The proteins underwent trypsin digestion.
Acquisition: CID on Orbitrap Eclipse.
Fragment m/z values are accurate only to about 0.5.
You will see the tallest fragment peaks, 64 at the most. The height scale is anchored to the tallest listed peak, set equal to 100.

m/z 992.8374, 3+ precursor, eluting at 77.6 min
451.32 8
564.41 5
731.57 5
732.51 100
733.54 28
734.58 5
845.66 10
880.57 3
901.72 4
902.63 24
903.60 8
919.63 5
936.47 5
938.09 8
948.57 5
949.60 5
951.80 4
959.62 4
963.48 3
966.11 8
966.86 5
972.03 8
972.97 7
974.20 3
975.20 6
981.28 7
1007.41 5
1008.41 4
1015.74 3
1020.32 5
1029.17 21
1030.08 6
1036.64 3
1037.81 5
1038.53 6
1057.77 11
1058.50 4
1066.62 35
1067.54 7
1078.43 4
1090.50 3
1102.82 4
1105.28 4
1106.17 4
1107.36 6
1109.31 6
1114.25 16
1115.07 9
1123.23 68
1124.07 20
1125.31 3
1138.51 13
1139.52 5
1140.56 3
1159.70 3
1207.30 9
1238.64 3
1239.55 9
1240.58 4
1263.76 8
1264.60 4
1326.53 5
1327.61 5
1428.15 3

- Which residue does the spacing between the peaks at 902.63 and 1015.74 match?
  The interval measures 113.11 and matches leucine or isoleucine (L/I), residue mass 113.08.

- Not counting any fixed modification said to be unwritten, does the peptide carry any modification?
  Yes, it is modified: a TMTpro tag on the N-terminus, oxidation on M12 and a TMTpro tag on K22.

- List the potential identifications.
  [+304.2071]-QDMEQAMTSSEM[+15.9949]ANSLGLPALK[+304.2071]
Certainty: confident
Could also be: none found

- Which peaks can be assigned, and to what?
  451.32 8 y1
564.41 5 y2
731.57 5 none
732.51 100 y4
733.54 28 y4+i
734.58 5 none
845.66 10 y5 or b12(2+)
880.57 3 none
901.72 4 none
902.63 24 y6
903.60 8 y6+i
919.63 5 none
936.47 5 b5
938.09 8 b14(2+)
948.57 5 none
949.60 5 none
951.80 4 none
959.62 4 none
963.48 3 none
966.11 8 none
966.86 5 none
972.03 8 none
972.97 7 none
974.20 3 none
975.20 6 none
981.28 7 none
1007.41 5 b6
1008.41 4 b6+i
1015.74 3 y7
1020.32 5 none
1029.17 21 b16-18(2+)
1030.08 6 none
1036.64 3 none
1037.81 5 none
1038.53 6 none
1057.77 11 b17-18(2+)
1058.50 4 none
1066.62 35 b17(2+)
1067.54 7 none
1078.43 4 none
1090.50 3 none
1102.82 4 y8
1105.28 4 none
1106.17 4 none
1107.36 6 none
1109.31 6 none
1114.25 16 b18-18(2+)
1115.07 9 none
1123.23 68 b18(2+)
1124.07 20 none
1125.31 3 none
1138.51 13 b7
1139.52 5 b7+i
1140.56 3 none
1159.70 3 none
1207.30 9 b20(2+)
1238.64 3 none
1239.55 9 b8
1240.58 4 b8+i
1263.76 8 b21(2+) or y21-18(2+)
1264.60 4 none
1326.53 5 b9
1327.61 5 b9+i
1428.15 3 none

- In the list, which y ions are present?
  y1, y2, y4, y6, y7 and y8.

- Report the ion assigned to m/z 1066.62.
  Peak m/z 1066.62 -> b17(2+): the first 17 residues (QDMEQAMTSSEMANSLG), charge 2+.

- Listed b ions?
  b5, b6, b7, b8, b9, b14, b17, b18 and b20.